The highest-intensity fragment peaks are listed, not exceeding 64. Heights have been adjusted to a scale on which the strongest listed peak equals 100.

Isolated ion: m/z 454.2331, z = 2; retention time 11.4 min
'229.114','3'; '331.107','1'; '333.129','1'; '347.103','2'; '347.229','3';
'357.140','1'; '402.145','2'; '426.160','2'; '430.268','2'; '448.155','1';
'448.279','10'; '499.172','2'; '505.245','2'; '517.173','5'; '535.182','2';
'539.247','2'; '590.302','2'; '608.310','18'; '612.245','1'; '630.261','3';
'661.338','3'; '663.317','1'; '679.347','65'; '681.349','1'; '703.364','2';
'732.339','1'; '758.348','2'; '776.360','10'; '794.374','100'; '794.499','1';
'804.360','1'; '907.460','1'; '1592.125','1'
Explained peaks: y3 at 347.229, y4 at 448.279, y5 at 608.310, y6 at 679.347, y7 at 794.374, y4-H2O at 430.268, y5-H2O at 590.302, y6-H2O at 661.338, y7-H2O at 776.360, b6-H2O at 630.261, p at 907.460, internal DAC[+57.0215] at 347.103
Peptide: LDAC[+57.0215]TSLK
Posterior probability: 99%
Modifications: carbamidomethylation on C4 | Calculated monoisotopic mass: 906.4481 Da | Backbone bonds with an ion: 5 of 7 | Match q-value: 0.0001 | Stretches of unproven order: S6-K8

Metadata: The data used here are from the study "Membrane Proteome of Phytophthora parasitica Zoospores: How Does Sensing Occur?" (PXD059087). Taxonomy: Phytophthora nicotianae. Protein cleavage by trypsin. What were the spectra measured on? timsTOF Pro.